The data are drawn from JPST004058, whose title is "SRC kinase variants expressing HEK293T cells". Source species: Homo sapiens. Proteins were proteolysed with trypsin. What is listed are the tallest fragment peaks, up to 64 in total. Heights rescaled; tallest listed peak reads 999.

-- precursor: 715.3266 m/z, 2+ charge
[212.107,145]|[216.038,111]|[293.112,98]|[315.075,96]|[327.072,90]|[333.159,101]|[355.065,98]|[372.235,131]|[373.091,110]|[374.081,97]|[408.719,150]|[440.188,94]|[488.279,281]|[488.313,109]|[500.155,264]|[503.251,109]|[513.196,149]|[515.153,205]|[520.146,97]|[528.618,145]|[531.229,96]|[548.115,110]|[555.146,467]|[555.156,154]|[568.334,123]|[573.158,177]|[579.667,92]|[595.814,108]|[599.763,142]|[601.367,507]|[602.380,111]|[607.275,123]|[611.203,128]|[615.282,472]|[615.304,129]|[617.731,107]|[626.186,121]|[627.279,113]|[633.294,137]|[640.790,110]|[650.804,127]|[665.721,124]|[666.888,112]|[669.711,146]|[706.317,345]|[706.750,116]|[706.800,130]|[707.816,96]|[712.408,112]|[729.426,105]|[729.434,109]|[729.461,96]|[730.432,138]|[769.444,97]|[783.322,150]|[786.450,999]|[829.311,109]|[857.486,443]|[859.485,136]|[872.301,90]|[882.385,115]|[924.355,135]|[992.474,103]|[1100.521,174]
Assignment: EAEY[Phospho]AGQLAELR
Estimated confidence: secure
Next best: none found
Modified residues: phosphorylation on Y4 | Molecular formula: C58H93N16O24P | Theoretical neutral mass: 1428.6286 Da | Share of listed intensity explained: 49% | Backbone bonds with an ion: 8 of 11 | Organism: Homo sapiens | Measured neutral mass: 1428.639 Da
Annotated peaks: 315.075 [internal Y[Phospho]A], 488.279 [y4], 500.155 [internal Y[Phospho]AGQ], 515.153 [internal AEY[Phospho]A], 555.146 [b4-H2O], 573.158 [b4], 601.367 [y5], 615.282 [y10 2+], 626.186 [b5-H2O], 650.804 [y11 2+], 706.317 [p-H2O 2+], 706.800 [p-NH3 2+], 712.408 [y6-NH3], 729.426 [y6], 786.450 [y7], 857.486 [y8], 924.355 [b8-H2O], 1100.521 [y9]